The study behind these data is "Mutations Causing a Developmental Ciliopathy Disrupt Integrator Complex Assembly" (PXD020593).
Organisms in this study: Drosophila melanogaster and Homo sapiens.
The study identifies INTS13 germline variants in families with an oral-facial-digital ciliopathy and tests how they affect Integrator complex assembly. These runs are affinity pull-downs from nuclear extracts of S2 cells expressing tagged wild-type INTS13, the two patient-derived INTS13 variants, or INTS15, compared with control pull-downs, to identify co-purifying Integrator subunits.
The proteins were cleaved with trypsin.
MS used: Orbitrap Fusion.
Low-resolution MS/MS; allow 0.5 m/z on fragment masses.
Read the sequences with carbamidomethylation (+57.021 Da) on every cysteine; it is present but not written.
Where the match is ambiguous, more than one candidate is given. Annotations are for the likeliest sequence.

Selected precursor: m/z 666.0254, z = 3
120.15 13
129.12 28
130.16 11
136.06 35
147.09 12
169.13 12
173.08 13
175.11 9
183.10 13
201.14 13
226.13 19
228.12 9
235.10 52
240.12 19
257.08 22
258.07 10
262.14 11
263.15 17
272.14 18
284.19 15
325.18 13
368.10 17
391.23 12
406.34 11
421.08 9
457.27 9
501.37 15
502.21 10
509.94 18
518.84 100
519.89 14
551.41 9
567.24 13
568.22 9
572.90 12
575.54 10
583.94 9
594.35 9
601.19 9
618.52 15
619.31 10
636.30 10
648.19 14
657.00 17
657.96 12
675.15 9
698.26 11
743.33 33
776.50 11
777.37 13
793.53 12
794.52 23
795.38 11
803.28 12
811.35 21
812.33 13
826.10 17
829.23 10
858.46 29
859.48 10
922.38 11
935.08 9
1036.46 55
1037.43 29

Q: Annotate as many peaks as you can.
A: y(1)-H2O (129.12); Y immonium (136.06); y(1) (147.09); a(2) (235.10); b(2) (263.15); y(2) (284.19); b(3) (391.23); y(7)++ (406.34); y(9)++ (518.84); y(10)++ (575.54); y(5)-NH3 (636.30); b(6)-NH3 (743.33); y(14)++ (803.28); y(7) (811.35); y(7) 13C (812.33); y(9) (1036.46); y(9) 13C (1037.43)

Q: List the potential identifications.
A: YVQQQISLPQGTQLQHK - 99%

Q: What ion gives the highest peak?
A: The peak at m/z 518.84 belongs to y(9)++, i.e. the last 9 residues (PQGTQLQHK), charge 2+.

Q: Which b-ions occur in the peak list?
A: b2 and b3.